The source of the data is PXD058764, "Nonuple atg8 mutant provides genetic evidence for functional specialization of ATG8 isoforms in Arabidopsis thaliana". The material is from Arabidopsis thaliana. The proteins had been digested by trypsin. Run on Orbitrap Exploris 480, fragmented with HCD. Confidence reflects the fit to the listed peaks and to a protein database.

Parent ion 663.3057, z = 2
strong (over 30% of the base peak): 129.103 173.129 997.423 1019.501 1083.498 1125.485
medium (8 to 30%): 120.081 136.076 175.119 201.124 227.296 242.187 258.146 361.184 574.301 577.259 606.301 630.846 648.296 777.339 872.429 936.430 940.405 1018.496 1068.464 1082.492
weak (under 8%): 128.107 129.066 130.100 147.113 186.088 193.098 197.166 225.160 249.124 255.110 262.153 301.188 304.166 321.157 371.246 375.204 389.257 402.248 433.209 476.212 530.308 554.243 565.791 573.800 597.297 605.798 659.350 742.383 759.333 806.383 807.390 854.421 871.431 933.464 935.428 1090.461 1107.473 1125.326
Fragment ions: {"y1 +R": 175.119, "y2 +E": 304.166, "y3 +G": 361.184, "y4 +D": 476.212, "y5 +T": 577.259, "y6 +A": 648.296, "y7 +E": 777.339, "y8 +Y": 940.405, "y9 +G": 997.423, "y10 +A": 1068.464, "y11 +G": 1125.485, "b2 +SI": 201.124, "b3 +G": 258.146, "y7-H2O": 759.333, "y11-H2O": 1107.473, "y11-H2O(2+)": 554.243, "a2": 173.129, "internal GA": 129.066, "internal GAG": 186.088, "Imm-Y": 136.076}
First choice: SIGAGYEATDGER
ID confidence: 0.90
PTMs: none
Chemical formula: C54H84N16O23
Calculated mass: 1324.5895 Da
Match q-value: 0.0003
Stretches of unproven order: S1-I2